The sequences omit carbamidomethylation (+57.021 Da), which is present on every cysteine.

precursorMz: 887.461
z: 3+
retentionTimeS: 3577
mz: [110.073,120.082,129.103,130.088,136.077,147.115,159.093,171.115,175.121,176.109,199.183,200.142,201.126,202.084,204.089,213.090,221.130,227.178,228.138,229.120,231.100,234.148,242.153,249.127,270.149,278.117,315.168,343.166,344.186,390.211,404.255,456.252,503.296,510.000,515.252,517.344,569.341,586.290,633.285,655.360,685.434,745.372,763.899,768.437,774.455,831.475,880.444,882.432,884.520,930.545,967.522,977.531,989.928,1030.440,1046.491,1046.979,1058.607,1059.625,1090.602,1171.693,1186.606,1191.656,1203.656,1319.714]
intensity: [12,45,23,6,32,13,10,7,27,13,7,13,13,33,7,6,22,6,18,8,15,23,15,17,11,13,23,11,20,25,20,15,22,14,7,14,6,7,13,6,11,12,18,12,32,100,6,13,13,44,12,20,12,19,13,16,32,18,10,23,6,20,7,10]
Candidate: SNIAEADWESVSSILQVGGTIIGSAR
Est. probability: 0.90
Not ruled out: nothing close
Theoretical neutral mass: 2659.3453 Da
Bond coverage: 12 of 25
Peak assignments:
159.09  immonium W
175.12  y1
202.08  b2
315.17  b3
390.21  y4
503.30  y5
515.25  b5
586.29  b6
774.46  y8
831.48  y9
930.55  y10
1058.61  y11
1171.69  y12

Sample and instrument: organism=Homo sapiens. Tandem mass spectra were obtained by HCD.